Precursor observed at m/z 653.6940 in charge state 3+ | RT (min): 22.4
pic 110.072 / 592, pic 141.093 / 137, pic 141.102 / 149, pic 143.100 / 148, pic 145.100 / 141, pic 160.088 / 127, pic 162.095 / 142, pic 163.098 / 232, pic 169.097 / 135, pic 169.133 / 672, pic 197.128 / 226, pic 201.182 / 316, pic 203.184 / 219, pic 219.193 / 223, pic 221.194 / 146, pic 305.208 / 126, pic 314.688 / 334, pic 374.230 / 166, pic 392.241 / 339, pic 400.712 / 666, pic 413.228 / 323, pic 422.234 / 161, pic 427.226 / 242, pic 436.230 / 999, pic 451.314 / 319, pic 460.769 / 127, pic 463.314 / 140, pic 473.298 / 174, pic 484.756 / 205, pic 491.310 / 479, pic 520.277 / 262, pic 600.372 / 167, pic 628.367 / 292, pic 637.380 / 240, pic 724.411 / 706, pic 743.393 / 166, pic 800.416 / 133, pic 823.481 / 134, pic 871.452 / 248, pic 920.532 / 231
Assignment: [+304.2054]-SVHN[+0.9840]GAPAPVSGEK[+304.2054]
Confidence in the match: 0.99
Molecular formula: C71[13C]14H139N23[15N]2O27 | Mass error: -4.1 ppm | Cleavages seen: 12 of 13 | Protein: Collagen alpha-3(VI) chain (COL6A3, P12111) | Taxon: Homo sapiens
Marked peaks: immonium H (110.07) | int(AP-CO) (141.10) | int(AP) (169.10) | int(PV-CO) (169.13) | int(PV) (197.13) | tag ion (305.21) | b3++ (314.69) | b1 (392.24) | b5++ (400.71) | b6-H2O++ (427.23) | b6++ (436.23) | y1 (451.31) | y6++ (460.77) | a2 (463.31) | b2-H2O (473.30) | b7++ (484.76) | b2 (491.31) | b8++ (520.28) | a3 (600.37) | b3 (628.37) | y3 (637.38) | y4 (724.41) | b4 (743.39) | b5 (800.42) | y5 (823.48) | b6 (871.45) | y6 (920.53)

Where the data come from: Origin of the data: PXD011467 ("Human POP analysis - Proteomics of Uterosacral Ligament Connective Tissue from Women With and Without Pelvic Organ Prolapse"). The material is from Homo sapiens. Digest: trypsin. The experiment used Q Exactive as its mass spectrometer.